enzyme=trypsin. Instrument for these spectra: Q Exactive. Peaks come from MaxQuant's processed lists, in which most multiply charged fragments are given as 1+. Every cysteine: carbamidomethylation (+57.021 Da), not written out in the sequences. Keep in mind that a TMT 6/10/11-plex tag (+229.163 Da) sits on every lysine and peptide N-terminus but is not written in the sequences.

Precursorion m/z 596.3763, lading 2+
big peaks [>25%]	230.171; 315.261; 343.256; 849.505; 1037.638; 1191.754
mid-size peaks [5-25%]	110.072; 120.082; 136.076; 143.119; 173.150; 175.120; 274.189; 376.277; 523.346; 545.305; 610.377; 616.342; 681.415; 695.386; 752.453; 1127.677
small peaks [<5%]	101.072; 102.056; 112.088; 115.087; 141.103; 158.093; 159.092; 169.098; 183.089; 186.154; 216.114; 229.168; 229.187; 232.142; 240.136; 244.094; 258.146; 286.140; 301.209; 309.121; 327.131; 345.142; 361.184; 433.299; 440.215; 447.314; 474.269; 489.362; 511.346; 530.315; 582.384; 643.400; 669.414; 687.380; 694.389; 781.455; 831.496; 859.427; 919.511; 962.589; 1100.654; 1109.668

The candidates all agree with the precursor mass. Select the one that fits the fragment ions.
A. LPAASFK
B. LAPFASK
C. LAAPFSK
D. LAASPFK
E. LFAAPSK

Option A.

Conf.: confident, 99%
Fragment assignments: 376.277 = y1, 523.346 = y2, 610.377 = y3, 681.415 = y4, 752.453 = y5, 849.505 = y6, 343.256 = b1, 511.346 = b3, 582.384 = b4, 669.414 = b5, 831.496 = y6-H2O, 315.261 = a1, 1191.754 = prec, 240.136 = internal PAA, 120.082 = immonium F, 230.171 = tag ion